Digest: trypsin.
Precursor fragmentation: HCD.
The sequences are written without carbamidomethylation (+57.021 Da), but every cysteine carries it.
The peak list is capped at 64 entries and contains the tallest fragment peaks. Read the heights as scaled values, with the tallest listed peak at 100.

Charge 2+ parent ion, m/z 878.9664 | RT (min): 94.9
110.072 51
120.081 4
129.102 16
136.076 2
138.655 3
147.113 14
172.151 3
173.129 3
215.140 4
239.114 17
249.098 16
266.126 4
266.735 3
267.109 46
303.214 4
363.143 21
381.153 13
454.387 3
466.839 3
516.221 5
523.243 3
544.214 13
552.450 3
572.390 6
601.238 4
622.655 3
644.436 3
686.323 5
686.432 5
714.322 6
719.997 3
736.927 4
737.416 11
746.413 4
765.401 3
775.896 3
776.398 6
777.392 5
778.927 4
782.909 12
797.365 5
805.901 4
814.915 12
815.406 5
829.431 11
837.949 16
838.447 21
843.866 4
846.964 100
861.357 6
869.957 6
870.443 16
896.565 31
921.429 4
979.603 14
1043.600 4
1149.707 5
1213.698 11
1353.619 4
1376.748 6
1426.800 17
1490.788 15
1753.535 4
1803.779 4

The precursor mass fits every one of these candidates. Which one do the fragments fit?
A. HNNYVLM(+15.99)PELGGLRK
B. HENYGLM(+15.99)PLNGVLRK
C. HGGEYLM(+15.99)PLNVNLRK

B. Looking at matched b and y ions, we get 3 for A, 16 for B and 7 for C.

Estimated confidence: 99%
What each peak is: 110.072 (immonium H); 129.102 (y1-H2O); 136.076 (immonium Y); 147.113 (y1); 239.114 (a2); 249.098 (b2-H2O); 267.109 (b2); 303.214 (y2); 363.143 (b3-H2O); 381.153 (b3); 516.221 (a4); 544.214 (b4); 572.390 (y5); 601.238 (b5); 686.323 (a6); 686.432 (y6); 714.322 (b6); 805.901 (b14++); 846.964 (parent-CH4SO++); 861.357 (b7); 869.957 (parent-H2O++); 870.443 (parent-NH3++); 896.565 (y8); 979.603 (y9-CH4SO); 1043.600 (y9); 1149.707 (y11-CH4SO); 1213.698 (y11); 1376.748 (y12); 1490.788 (y13)